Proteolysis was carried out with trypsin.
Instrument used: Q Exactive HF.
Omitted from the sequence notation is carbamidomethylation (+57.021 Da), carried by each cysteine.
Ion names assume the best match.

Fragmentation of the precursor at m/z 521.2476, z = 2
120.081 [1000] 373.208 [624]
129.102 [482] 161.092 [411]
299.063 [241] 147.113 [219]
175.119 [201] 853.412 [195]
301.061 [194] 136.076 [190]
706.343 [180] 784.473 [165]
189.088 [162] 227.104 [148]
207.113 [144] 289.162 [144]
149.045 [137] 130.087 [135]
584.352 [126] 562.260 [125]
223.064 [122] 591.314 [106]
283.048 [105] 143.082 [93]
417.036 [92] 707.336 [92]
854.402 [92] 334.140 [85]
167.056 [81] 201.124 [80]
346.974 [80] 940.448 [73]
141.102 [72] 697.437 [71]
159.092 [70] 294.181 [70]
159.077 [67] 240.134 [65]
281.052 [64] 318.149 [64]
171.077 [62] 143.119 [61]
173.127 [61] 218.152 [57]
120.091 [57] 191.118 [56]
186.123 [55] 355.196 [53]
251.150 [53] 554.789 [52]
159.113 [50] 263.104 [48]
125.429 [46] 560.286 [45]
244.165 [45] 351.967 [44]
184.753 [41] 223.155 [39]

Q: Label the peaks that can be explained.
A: 147.11 is y1 +K; 373.21 is y3 +PE; 591.31 is y5 +AF; 706.34 is y6 +D; 853.41 is y7 +F; 940.45 is y8 +S; 189.09 is b2 +TS; 129.10 is y1-H2O; 130.09 is y1-NH3; 355.20 is y3-H2O; 171.08 is b2-H2O; 318.15 is b3-H2O; 161.09 is a2; 227.10 is int. PE; 263.10 is int. FD; 334.14 is int. FDA; 120.08 is F immonium

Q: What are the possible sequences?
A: TSFDAFPEK
Confidence in the match: 99%

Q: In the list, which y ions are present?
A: y1, y3, y5, y6, y7 and y8.